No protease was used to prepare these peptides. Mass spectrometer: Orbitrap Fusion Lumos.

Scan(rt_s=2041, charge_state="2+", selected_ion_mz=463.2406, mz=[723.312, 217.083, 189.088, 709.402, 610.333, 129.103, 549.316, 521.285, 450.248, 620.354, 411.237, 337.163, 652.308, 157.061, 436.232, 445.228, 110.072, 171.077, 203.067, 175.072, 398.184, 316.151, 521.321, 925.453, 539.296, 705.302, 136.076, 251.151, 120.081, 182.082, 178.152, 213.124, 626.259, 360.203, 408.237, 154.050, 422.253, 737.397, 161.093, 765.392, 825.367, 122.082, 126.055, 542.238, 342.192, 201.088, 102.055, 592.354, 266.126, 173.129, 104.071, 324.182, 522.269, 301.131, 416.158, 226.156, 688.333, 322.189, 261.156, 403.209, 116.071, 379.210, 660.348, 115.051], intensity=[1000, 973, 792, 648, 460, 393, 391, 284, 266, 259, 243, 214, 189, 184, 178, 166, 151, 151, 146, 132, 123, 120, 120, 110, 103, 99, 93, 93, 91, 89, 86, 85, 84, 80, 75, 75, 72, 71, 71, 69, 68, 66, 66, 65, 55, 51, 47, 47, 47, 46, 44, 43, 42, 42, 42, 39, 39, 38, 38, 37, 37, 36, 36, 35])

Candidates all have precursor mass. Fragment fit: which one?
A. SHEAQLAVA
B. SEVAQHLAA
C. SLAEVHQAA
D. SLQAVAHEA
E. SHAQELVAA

B fits best. Count the b and y ions that match: 0 for A, 9 for B, 2 for C, 0 for D and 2 for E.

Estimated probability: 99%
Labelled peaks: 161.093 [y2 +AA], 411.237 [y4 +HL], 539.296 [y5 +Q], 610.333 [y6 +A], 709.402 [y7 +V], 217.083 [b2 +SE], 316.151 [b3 +V], 652.308 [b6 +AQH], 765.392 [b7 +L], 522.269 [y5-NH3], 189.088 [a2], 737.397 [a7], 322.189 [HLA internal], 337.163 [AQH internal], 379.210 [QHL internal], 436.232 [VAQH internal], 450.248 [AQHL internal], 102.055 [imm. E], 110.072 [imm. H]